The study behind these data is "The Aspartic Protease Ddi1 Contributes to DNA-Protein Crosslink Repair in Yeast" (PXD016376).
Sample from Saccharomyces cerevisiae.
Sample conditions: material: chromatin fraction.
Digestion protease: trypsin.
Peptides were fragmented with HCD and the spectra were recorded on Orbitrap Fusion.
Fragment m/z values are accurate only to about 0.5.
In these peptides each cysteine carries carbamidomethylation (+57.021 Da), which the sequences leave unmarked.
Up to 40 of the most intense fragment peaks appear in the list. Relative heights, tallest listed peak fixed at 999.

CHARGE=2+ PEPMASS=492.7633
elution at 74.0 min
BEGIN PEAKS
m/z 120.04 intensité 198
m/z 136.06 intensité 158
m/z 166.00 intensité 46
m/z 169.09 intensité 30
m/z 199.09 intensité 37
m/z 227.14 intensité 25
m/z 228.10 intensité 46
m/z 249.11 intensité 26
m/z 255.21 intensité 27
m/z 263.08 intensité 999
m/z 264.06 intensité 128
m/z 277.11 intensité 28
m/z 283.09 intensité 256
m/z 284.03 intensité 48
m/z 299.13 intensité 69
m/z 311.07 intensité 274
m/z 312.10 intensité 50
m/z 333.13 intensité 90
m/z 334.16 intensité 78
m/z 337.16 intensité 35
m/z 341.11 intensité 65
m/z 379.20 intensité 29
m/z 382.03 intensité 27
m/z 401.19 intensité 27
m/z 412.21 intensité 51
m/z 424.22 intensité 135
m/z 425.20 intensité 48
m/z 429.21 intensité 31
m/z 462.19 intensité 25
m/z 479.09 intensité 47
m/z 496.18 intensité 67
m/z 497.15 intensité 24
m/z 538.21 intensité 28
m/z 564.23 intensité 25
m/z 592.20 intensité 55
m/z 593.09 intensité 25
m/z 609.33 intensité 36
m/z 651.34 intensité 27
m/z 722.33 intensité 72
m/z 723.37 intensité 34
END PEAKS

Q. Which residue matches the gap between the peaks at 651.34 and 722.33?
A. The peaks are 70.99 apart, matching alanine (A) with residue mass 71.04.

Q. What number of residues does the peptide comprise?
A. Number of residues: 8.

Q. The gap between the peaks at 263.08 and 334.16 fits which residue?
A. The gap is 71.08, which matches alanine (A), residue mass 71.04.

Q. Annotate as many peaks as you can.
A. y1 = 166.00; y2 = 263.08; y3 = 334.16; b2 = 311.07; b3 = 424.22; b5 = 651.34; b6 = 722.33; a2 = 283.09; imm. Y = 136.06; b3 13C = 425.20; b6 13C = 723.37

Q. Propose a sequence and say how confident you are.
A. FYIINAPF
Reliability: 98%

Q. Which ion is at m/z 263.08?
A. That peak, m/z 263.08, is y2: the last 2 residues (PF), charge 1+.

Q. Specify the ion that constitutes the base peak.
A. Ion: y2. m/z: 263.08. Corresponds to the last 2 residues (PF), charge 1+.

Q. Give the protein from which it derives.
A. SEC14 cytosolic factor (SEC14, P24280), residues 212 to 219.